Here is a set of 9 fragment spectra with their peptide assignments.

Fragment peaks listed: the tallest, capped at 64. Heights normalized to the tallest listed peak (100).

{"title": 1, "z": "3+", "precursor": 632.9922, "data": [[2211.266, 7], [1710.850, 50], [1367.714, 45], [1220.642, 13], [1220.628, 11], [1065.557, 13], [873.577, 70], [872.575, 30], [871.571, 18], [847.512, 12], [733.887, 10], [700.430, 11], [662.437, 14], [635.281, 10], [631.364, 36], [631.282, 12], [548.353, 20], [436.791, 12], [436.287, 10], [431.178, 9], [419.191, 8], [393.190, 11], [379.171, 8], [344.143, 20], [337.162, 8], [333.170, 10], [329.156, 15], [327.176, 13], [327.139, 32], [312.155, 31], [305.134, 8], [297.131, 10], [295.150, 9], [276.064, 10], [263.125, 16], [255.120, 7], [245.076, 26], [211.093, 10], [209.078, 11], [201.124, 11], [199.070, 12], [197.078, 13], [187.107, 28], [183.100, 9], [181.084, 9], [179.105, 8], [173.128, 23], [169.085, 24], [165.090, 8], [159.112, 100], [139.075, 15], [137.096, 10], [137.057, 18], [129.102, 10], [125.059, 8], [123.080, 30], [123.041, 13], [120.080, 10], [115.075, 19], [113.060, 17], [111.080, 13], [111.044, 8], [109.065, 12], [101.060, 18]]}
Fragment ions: 120.080 is imm(F), 159.112 is a2, 187.107 is b2, 344.143 is internal VDE, 431.178 is b4, 733.887 is y13(2+), 1220.642 is y11, 1367.714 is y12, 1710.850 is y15
Assignment: SVDEVFGEVVKIFDKEG (0.90)
Calculated mass: 1895.9517 Da
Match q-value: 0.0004

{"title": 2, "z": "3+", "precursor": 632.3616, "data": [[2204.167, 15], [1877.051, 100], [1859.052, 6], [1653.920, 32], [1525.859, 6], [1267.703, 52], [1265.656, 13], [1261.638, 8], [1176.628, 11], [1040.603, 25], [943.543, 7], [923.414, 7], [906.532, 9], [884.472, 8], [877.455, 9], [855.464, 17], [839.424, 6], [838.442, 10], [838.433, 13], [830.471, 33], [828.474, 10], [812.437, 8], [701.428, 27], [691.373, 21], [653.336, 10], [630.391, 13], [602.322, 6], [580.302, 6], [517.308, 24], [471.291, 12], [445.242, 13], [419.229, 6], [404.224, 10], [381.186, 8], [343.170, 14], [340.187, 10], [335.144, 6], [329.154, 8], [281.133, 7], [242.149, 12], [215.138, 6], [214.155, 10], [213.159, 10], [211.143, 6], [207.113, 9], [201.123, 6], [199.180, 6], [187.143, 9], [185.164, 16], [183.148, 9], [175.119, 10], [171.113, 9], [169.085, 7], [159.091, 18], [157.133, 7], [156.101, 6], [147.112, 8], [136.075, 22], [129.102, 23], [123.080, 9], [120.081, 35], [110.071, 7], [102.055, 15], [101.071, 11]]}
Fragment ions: 101.071 is a1, 102.055 is imm(E), 175.119 is y1, 214.155 is a2, 242.149 is b2, 340.187 is internal PLE, 404.224 is y3, 419.229 is b7-18(2+), 517.308 is y4, 630.391 is y5, 701.428 is y6, 830.471 is y7, 838.442 is b7-17, 855.464 is b7, 1040.603 is y9, 1176.628 is b10-18, 1525.859 is y13, 1653.920 is y14
Assignment: QLQDRLTPLEALLQTR (0.99)
Calculated mass: 1894.0636 Da
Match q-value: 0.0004

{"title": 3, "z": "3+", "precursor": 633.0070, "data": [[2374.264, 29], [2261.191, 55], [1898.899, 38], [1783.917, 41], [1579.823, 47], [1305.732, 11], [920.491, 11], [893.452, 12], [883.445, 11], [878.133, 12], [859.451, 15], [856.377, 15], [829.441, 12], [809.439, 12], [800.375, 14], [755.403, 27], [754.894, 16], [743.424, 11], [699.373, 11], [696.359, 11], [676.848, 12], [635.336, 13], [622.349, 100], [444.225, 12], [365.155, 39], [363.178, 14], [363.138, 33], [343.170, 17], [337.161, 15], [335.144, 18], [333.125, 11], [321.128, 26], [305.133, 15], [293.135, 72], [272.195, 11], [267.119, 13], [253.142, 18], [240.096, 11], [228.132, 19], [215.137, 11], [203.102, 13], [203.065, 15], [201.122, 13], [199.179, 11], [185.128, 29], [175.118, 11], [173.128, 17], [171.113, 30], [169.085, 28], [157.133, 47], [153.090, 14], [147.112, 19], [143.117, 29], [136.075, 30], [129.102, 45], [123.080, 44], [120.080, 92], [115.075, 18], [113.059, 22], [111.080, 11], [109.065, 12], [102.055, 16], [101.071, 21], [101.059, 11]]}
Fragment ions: 101.071 is imm(Q), 102.055 is imm(E), 120.080 is imm(F), 129.102 is y1-18, 143.117 is a2, 147.112 is y1, 171.113 is b2, 228.132 is internal AGV, 676.848 is y12(2+), 754.894 is y14(2+), 755.403 is b8-17, 809.439 is b16-18(2+), 883.445 is y8, 1579.823 is y15, 1783.917 is y17
Assignment: LGFAGVVQEISFGTTKDK (0.90)
Calculated mass: 1895.9993 Da
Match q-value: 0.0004

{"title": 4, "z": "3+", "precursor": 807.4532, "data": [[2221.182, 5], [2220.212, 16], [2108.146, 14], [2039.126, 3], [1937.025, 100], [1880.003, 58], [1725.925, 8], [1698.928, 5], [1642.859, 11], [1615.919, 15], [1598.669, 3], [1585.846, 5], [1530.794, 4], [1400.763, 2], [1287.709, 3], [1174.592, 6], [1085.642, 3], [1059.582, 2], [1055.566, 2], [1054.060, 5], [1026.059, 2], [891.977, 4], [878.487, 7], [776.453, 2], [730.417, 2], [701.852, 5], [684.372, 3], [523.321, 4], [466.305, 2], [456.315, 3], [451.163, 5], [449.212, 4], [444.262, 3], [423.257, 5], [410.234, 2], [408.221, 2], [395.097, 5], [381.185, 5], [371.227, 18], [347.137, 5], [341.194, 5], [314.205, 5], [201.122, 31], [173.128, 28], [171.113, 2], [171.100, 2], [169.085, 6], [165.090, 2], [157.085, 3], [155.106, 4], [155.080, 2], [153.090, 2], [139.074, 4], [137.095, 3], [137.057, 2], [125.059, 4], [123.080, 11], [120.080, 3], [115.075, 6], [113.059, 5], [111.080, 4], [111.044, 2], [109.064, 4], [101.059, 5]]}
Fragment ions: 155.080 is internal GP, 171.113 is internal LG, 173.128 is a2, 201.122 is b2, 314.205 is b3, 371.227 is b4, 423.257 is y3, 466.305 is b5-18, 523.321 is b6-18, 730.417 is y6, 891.977 is y16(2+), 1054.060 is y20(2+), 1059.582 is y9, 1174.592 is y10, 1400.763 is y12, 1725.925 is y15, 1880.003 is y17, 1937.025 is y18, 2108.146 is b21-18, 2220.212 is y21
Assignment: TVLGIGPGPVELIDEVTGHLKLY (0.99)
Calculated mass: 2419.3363 Da
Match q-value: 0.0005

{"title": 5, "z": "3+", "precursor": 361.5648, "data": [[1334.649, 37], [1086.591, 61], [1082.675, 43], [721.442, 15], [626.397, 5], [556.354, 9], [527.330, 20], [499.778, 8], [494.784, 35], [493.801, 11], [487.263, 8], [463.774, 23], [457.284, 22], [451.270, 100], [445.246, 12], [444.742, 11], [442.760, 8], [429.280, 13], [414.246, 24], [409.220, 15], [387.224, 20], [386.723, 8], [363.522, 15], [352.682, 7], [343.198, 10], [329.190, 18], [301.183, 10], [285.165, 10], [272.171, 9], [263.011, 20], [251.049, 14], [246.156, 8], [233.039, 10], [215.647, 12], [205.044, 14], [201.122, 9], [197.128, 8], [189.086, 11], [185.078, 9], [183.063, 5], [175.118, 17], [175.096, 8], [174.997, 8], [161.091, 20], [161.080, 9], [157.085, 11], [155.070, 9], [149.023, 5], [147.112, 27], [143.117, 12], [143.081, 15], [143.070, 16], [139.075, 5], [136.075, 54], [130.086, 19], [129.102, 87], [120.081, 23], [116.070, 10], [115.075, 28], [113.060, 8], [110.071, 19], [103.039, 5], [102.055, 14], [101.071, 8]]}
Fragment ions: 175.118 is y1, 272.171 is y2, 329.190 is y3, 414.246 is b4, 457.284 is y4, 527.330 is b5, 556.354 is y5, 626.397 is b6, 1082.675 is precursor
Assignment: GRTVIVKGPR (0.90)
Calculated mass: 1081.6720 Da
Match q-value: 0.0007

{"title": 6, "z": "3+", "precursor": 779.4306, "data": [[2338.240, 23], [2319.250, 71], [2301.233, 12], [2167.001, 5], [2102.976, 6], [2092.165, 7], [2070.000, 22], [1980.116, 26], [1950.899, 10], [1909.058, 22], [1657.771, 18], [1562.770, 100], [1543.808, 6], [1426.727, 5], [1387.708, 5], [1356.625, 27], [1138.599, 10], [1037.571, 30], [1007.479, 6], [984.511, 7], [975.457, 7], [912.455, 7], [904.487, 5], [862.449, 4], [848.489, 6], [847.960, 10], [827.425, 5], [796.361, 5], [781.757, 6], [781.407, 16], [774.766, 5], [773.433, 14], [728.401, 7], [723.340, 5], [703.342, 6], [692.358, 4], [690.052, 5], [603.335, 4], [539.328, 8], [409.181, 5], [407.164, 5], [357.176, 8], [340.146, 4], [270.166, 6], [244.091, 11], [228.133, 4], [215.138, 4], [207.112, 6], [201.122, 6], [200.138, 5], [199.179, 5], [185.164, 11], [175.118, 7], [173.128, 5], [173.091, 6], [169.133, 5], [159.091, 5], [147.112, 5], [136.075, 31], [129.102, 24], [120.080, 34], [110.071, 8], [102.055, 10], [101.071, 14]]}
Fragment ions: 101.071 is a1, 102.055 is imm(E), 110.071 is imm(H), 175.118 is y1, 244.091 is b2, 340.146 is b3-17, 357.176 is b3, 603.335 is y5, 773.433 is precursor-18(3+), 827.425 is y7, 847.960 is y15(2+), 1037.571 is y9, 1138.599 is y10, 1909.058 is y17, 1980.116 is y18
Assignment: QDLATLDVTKLTPLSHEVISR (0.90)
Calculated mass: 2335.2747 Da
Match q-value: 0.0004

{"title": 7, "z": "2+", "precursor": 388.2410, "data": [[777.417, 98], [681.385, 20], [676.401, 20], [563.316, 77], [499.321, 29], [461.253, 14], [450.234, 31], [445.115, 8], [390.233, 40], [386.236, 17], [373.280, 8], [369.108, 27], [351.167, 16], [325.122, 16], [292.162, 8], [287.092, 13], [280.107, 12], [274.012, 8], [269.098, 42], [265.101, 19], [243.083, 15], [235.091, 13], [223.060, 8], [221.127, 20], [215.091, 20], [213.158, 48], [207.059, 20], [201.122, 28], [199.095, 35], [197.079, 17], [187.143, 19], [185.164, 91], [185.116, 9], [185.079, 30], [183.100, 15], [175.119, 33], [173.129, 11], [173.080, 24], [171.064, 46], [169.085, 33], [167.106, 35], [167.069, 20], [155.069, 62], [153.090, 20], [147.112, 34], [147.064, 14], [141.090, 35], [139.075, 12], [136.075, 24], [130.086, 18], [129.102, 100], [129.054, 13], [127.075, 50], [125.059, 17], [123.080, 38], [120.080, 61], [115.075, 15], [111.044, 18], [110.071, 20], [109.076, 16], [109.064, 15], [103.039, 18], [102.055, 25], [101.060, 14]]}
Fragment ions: 129.102 is y1-18, 130.086 is y1-17, 147.112 is y1, 185.164 is a2, 213.158 is b2, 351.167 is y3, 386.236 is y4-64, 450.234 is y4, 499.321 is y5-64, 563.316 is y5, 676.401 is y6
Assignment: VLIVGM(+15.99)K (0.99)
Calculated mass: 774.4673 Da
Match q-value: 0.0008

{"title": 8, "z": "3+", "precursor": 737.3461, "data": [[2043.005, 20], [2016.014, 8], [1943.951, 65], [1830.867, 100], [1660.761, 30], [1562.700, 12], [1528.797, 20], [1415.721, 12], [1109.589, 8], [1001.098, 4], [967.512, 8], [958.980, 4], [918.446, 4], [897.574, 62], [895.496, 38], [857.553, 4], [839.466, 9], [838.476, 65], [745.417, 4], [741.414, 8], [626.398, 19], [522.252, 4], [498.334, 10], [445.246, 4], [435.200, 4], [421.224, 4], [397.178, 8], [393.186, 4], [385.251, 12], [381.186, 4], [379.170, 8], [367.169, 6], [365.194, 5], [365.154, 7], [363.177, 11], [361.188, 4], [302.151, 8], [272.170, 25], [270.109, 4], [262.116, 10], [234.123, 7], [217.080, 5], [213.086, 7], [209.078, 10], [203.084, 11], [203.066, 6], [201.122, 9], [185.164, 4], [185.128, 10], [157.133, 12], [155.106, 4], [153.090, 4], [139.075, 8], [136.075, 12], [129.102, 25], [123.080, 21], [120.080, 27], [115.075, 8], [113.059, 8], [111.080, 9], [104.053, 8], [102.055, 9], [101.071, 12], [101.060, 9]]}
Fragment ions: 102.055 is imm(E), 104.053 is imm(M), 120.080 is imm(F), 203.084 is b2, 270.109 is internal GPD, 272.170 is y2, 302.151 is b3, 385.251 is y3, 498.334 is y4, 626.398 is y6, 741.414 is y7, 838.476 is y8, 895.496 is y9
Assignment: MAVFGFEMSEDAGPDGALLPR (0.90)
Calculated mass: 2209.0184 Da
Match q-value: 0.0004

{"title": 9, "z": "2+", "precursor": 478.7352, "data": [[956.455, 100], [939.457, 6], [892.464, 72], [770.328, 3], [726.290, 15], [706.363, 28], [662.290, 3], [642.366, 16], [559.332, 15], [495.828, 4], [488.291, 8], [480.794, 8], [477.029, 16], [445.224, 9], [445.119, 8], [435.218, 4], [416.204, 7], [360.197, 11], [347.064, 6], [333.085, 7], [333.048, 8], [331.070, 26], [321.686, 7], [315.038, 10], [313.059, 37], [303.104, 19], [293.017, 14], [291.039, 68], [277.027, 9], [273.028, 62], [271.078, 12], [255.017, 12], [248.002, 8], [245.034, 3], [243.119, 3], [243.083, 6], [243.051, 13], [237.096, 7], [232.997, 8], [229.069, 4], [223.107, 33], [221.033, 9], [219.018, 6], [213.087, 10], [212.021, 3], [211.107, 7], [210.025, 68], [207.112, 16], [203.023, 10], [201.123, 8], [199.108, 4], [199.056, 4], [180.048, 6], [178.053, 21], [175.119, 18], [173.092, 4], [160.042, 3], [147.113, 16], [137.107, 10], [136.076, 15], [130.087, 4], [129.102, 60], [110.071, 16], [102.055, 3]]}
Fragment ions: 136.076 is imm(Y), 175.119 is y1, 223.107 is a2, 360.197 is y3, 435.218 is y7(2+), 488.291 is y4, 559.332 is y5, 642.366 is y6-64, 706.363 is y6, 956.455 is precursor
Assignment: SYM(+15.99)AKGQR (0.90)
Calculated mass: 955.4546 Da
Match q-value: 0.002

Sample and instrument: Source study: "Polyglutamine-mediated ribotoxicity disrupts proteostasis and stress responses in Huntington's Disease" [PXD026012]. The study's record names Homo sapiens and Mus musculus. The proteins had been digested by trypsin. The software merged each recognised isotope cluster into one peak at charge 1.